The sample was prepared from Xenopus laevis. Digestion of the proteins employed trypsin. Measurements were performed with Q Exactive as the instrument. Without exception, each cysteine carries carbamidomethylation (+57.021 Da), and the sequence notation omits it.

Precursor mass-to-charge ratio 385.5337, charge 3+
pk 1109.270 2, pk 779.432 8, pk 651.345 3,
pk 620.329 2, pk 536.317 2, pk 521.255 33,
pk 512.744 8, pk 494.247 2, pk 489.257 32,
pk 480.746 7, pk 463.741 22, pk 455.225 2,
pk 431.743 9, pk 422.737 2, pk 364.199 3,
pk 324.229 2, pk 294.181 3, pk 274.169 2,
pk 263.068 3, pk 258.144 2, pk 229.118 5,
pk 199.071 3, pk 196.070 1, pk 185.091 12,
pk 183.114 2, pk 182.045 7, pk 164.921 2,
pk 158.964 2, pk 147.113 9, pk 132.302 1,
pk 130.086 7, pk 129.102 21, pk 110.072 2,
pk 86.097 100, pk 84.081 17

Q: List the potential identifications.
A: LDM(ox)KDKNFK
Confidence: 0.99

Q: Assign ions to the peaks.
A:
mz,ion
84.081,imm(K-NH3)
86.097,imm(L/I)
129.102,y1-H2O+
130.086,y1-NH3+
147.113,y1+
229.118,b2+
263.068,int. DM(ox)
294.181,y2+
364.199,precursor-CH4SO+++
431.743,y7-CH4SO++
455.225,y7-NH3++
463.741,y7++
489.257,y8-CH4SO++
512.744,y8-NH3++
521.255,y8++
536.317,y4+
651.345,y5+